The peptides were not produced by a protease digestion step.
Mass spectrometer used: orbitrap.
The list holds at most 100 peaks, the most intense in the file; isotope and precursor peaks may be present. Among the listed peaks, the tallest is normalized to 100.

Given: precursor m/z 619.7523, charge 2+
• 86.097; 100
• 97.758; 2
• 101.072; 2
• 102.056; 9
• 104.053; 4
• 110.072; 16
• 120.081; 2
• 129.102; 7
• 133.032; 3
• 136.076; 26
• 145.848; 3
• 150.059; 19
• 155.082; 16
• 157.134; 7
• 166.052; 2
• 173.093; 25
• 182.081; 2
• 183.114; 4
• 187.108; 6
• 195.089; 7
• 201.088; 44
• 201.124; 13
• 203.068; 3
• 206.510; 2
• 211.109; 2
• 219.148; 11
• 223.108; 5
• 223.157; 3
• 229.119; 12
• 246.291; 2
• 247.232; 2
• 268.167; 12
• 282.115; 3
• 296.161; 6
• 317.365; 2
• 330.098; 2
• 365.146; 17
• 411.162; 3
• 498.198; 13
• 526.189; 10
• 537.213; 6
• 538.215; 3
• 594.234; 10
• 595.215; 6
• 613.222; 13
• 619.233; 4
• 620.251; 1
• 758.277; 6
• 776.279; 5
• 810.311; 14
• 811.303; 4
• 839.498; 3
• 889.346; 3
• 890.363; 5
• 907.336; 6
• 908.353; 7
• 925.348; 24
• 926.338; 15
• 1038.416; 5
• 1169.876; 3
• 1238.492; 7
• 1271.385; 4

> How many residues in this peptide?
Residues: 11.

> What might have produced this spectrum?
* EAIDSEGHSYM | 99%

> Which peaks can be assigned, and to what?
86.097 is immonium L/I; 102.056 is a1; 104.053 is immonium M; 110.072 is immonium H; 136.076 is immonium Y; 150.059 is y1; 173.093 is a2; 195.089 is GH internal; 201.088 is b2; 201.124 is ID-CO internal; 203.068 is DS internal; 229.119 is ID internal; 296.161 is b3-H2O; 411.162 is SEGH internal; 537.213 is y4; 538.215 is y4 iso1; 594.234 is y5; 810.311 is y7; 907.336 is y8-H2O; 925.348 is y8; 1038.416 is y9

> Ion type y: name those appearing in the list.
y1, y4, y5, y7, y8 and y9.

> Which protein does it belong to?
Small integral membrane protein 8 (SMIM8, Q96KF7), residues 79 to 89.